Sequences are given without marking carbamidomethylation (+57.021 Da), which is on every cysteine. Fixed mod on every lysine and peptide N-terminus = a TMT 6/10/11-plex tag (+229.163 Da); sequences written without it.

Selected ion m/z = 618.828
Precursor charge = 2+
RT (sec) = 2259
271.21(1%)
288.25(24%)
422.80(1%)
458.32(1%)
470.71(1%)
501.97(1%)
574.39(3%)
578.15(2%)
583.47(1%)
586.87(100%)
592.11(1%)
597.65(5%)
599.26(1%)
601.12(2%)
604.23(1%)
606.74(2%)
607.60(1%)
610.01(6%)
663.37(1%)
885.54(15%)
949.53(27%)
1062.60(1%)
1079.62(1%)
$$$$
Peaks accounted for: 288.25: y2 | 574.39: b3 | 949.53: b6 | 1062.60: b7 | 610.01: parent-H2O 2+
Sequence: NTELM[+15.9949]DLR
Match confidence: 90%
Formula: C48[13C]4H90N13[15N]O18S
Explained intensity: 30%
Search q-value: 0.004
Protein: A-kinase anchor protein 9 (AKAP9, Q99996)

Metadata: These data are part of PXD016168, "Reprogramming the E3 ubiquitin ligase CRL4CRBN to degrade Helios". Taxonomy: Homo sapiens. Experimental condition: run type: fraction series; strain: Jurkat; material: cells; health: T-cell acute lymphoblastic leukemia cell line; time: 4 hours; tmt channels: vehicle (DMSO) x3, ALV1 1 µM, ALV2 1 µM; fraction: 17. Cleaved with trypsin. The measurements used Orbitrap Fusion Lumos as the mass spectrometer and CID for fragmentation. Fragment tolerance: 0.5 m/z.